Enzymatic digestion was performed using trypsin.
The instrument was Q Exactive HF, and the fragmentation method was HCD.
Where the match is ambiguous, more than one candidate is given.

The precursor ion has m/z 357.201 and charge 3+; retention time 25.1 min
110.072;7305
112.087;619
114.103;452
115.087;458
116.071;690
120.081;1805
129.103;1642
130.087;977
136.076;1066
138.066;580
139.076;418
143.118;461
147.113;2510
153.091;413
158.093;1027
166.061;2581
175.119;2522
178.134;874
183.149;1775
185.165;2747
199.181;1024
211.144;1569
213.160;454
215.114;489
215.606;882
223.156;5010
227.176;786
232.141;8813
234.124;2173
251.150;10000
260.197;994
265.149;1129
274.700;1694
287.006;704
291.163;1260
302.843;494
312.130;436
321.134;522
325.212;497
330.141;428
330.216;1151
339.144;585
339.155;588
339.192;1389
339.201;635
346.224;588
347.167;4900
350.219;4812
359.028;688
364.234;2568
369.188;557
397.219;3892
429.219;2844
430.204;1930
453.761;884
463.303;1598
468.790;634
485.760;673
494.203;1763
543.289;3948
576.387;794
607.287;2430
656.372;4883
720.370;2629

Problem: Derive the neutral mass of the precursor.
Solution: The neutral mass is 1068.581 Da, from (m/z − 1.00728) × 3.

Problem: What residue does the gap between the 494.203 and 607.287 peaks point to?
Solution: The peaks are 113.084 apart, matching leucine or isoleucine (L/I) with residue mass 113.084.

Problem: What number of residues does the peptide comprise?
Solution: Residue count: 9.

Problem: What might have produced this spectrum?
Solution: VLHILM[+15.9949]DGR
Confidence in the match: 99%

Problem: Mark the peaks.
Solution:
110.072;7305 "H immonium"
112.087;619 "R-NH3 immonium"
114.103;452 "unknown"
115.087;458 "unknown"
116.071;690 "unknown"
120.081;1805 "unknown"
129.103;1642 "unknown"
130.087;977 "unknown"
136.076;1066 "unknown"
138.066;580 "unknown"
139.076;418 "unknown"
143.118;461 "unknown"
147.113;2510 "unknown"
153.091;413 "unknown"
158.093;1027 "y1-NH3"
166.061;2581 "unknown"
175.119;2522 "y1"
178.134;874 "unknown"
183.149;1775 "unknown"
185.165;2747 "a2"
199.181;1024 "unknown"
211.144;1569 "unknown"
213.160;454 "b2"
215.114;489 "y2-NH3"
215.606;882 "unknown"
223.156;5010 "unknown"
227.176;786 "unknown"
232.141;8813 "y2"
234.124;2173 "unknown"
251.150;10000 "unknown"
260.197;994 "unknown"
265.149;1129 "unknown"
274.700;1694 "unknown"
287.006;704 "unknown"
291.163;1260 "unknown"
302.843;494 "unknown"
312.130;436 "unknown"
321.134;522 "unknown"
325.212;497 "unknown"
330.141;428 "y3-NH3"
330.216;1151 "unknown"
339.144;585 "unknown"
339.155;588 "unknown"
339.192;1389 "unknown"
339.201;635 "unknown"
346.224;588 "unknown"
347.167;4900 "y3"
350.219;4812 "b3"
359.028;688 "unknown"
364.234;2568 "LHI internal"
369.188;557 "unknown"
397.219;3892 "y7-CH4SO^2"
429.219;2844 "y7^2"
430.204;1930 "y4-CH4SO"
453.761;884 "y8-CH4SO^2"
463.303;1598 "b4"
468.790;634 "unknown"
485.760;673 "y8^2"
494.203;1763 "y4"
543.289;3948 "y5-CH4SO"
576.387;794 "b5"
607.287;2430 "y5"
656.372;4883 "y6-CH4SO"
720.370;2629 "y6"

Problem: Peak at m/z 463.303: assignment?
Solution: m/z 463.303: b4, the first 4 residues (VLHI), charge 1+.

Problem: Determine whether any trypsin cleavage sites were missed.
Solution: No.

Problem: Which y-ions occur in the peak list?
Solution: y1, y2, y3, y4, y5, y6, y7 and y8.

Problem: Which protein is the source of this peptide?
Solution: Bifunctional inhibitor/plant lipid transfer protein/seed storage helical domain-containing protein (CFC21_058462, A0A9R1KDG4, Triticum aestivum), residues 80 to 88; the same sequence is also encoded elsewhere (other genes: 2).